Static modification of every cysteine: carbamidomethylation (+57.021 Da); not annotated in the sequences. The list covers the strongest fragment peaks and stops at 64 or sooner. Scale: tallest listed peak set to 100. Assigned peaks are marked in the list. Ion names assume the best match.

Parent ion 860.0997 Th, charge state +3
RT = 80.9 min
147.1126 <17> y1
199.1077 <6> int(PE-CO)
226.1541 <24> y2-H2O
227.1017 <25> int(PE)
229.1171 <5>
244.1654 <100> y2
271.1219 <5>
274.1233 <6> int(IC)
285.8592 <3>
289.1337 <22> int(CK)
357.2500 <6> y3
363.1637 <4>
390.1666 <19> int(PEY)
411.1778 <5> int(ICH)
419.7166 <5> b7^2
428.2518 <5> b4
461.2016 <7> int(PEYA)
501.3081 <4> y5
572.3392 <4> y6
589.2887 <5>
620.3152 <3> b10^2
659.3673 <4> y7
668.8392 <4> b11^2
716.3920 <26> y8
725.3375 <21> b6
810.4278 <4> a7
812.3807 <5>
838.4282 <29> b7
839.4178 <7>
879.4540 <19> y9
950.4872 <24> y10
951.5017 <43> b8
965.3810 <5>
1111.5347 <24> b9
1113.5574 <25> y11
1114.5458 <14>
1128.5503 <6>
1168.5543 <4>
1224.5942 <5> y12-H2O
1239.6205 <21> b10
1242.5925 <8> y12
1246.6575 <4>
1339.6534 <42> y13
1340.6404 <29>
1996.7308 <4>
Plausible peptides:
- KGEICHLLCKPEYAYGSAGSLPK - 0.99
Modifications: only the fixed ones; Calculated mass: 2577.2720 Da; Matched intensity: 85%; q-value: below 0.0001; Source protein: Peptidyl-prolyl cis-trans isomerase FKBP5 (FKBP5, Q13451); Residues: 99-121; Measured neutral mass: 2577.277 Da; Order taken from the database: K1-I4, C5-H6, G19-S20

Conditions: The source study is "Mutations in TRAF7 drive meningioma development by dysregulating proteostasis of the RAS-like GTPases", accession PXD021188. Sampled organism(s): Homo sapiens. Tryptic digests of meningeal cells; about 3 µg peptides on an Ultimate 3000 RSLCnano with in-house C18 column and 140 min gradient, coupled to a Q Exactive HF; data-dependent top-16 acquisition, positive mode, HCD. Sample details: material: primary meningeal cells; extract: tryptic digest, total proteome. Protease: trypsin. For these measurements the instrument was Q Exactive HF.